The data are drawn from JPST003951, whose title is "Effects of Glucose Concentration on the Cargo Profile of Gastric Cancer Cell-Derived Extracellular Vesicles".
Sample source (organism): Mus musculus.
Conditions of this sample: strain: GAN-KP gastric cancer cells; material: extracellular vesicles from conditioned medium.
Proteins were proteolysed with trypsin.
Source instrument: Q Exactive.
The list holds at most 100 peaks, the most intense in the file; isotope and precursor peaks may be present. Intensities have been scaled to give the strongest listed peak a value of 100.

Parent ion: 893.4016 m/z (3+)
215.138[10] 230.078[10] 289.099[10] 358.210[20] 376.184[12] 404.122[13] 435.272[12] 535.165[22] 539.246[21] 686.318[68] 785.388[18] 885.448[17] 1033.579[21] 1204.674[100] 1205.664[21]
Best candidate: C(cam)QDMIMTELTNAGDDVVVFYNDK [90%]
Monoisotopic mass: 2677.1710 Da | Bonds covered: 7 of 22 | Order not fixed by the main ion series: C1-Q2, I5-V17, N21-K23
Peak assignments: 376.184 y3 | 539.246 y4 | 686.318 y5 | 785.388 y6 | 289.099 b2 | 404.122 b3 | 535.165 b4 | 215.138 int. LT | 230.078 int. ND